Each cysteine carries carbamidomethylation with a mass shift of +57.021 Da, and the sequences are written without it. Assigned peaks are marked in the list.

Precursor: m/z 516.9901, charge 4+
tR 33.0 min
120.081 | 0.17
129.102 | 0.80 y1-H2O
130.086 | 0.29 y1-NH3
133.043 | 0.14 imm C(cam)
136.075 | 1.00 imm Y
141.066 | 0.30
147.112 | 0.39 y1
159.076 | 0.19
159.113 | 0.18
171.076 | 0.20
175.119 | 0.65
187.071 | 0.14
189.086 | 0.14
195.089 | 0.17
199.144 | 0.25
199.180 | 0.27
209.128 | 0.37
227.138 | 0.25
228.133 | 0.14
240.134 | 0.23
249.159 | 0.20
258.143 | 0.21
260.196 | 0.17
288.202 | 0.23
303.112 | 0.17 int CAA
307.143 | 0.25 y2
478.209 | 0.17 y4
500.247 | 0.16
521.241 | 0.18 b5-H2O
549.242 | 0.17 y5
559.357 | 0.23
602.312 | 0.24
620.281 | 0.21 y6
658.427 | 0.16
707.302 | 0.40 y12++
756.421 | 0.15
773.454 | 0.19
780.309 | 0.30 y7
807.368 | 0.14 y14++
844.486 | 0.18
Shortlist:
  LSNHSLYLYGHCAAGNCK: very likely, 90%
Modifications: only the fixed ones
Chemical formula: C88H133N27O27S2
Calculated mass: 2063.9306 Da
Matched intensity: 44%
Backbone bonds with an ion: 8 of 17
Precursor neutral mass: 2063.931 Da
Order not shown by the fragments: L1-H4, S5-L6, Y7-H11, G15-N16

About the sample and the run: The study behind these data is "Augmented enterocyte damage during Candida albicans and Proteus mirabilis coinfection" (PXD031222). Species listed for the study: Candida albicans and Proteus mirabilis HI4320. Recorded for this sample: strain: HI4320; medium: KBM cell culture medium; treatment: none (unconditioned medium); time: 5 h. The protein sample was treated with trypsin for digestion. Instrument for these spectra: Q Exactive HF.